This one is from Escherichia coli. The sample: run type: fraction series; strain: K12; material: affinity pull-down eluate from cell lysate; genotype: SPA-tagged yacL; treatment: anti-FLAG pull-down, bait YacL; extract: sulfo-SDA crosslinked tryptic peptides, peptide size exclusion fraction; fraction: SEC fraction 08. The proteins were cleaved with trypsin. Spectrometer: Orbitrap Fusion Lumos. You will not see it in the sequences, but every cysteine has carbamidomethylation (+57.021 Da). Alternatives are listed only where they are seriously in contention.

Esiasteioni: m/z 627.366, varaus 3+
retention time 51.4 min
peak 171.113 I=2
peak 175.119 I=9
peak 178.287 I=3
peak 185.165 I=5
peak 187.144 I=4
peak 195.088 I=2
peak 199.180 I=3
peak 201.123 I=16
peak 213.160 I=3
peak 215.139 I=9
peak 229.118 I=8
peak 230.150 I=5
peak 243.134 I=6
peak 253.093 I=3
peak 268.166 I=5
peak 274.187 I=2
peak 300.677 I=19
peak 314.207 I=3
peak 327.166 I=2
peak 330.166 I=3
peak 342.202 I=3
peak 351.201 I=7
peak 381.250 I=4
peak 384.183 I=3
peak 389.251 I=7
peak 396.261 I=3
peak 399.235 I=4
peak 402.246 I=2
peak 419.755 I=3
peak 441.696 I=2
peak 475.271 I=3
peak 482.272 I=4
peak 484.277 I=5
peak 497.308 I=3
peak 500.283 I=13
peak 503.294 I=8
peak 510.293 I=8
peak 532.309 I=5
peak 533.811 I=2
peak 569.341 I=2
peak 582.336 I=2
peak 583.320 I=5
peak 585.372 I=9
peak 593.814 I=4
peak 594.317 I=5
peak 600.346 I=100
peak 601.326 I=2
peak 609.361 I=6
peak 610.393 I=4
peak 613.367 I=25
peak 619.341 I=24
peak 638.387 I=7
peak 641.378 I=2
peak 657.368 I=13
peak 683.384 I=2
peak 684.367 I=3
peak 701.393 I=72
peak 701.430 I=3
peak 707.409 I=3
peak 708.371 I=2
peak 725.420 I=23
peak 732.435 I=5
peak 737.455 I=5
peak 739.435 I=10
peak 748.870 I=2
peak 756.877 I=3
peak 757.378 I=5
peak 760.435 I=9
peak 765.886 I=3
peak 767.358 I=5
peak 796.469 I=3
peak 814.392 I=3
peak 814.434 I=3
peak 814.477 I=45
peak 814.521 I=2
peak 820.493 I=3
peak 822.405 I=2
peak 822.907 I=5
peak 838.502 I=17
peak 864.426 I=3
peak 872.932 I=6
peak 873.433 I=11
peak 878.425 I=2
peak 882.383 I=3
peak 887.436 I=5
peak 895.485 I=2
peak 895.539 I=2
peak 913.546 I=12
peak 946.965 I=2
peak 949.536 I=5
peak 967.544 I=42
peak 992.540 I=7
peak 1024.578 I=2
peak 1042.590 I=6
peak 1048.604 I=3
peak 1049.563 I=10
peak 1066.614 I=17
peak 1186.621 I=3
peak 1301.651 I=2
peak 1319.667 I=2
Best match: DLTKPAVLEVITPTQVR
Confidence: 99%
Mods: none | Elemental formula: C84H146N22O26 | Monoisotopic mass: 1879.0779 Da | Matched intensity: 66% | Bond coverage: 12 of 16 | Species: Escherichia coli | Stretches of unproven order: D1-L2, K4-V7
Assignments:
171.113  internal AV
175.119  y1
185.165  internal VL-28
187.144  internal LT-28
201.123  a2
213.160  internal VL
215.139  internal LT
229.118  b2
230.150  internal TK
243.134  internal LE
268.166  internal PAV
274.187  y2
300.677  y5(2+)
314.207  internal VIT
327.166  internal PTQ
330.166  b3
342.202  internal VLE
351.201  y6(2+)
381.250  internal PAVL
396.261  internal KPAV
402.246  y3
419.755  b8(2+)
475.271  b9-18(2+)
484.277  b9(2+)
503.294  y4
510.293  internal PAVLE
533.811  b10(2+)
582.336  y5-18
583.320  y5-17
600.346  y5
609.361  internal PAVLEV
683.384  y6-18
684.367  y6-17
701.393  y6
707.409  b7-18
725.420  b7
796.469  y7-18
814.477  y7
820.493  b8-18
838.502  b8
895.539  y8-18
913.546  y8
949.536  b9-18
967.544  b9
1024.578  y9-18
1042.590  y9
1048.604  b10-18
1066.614  b10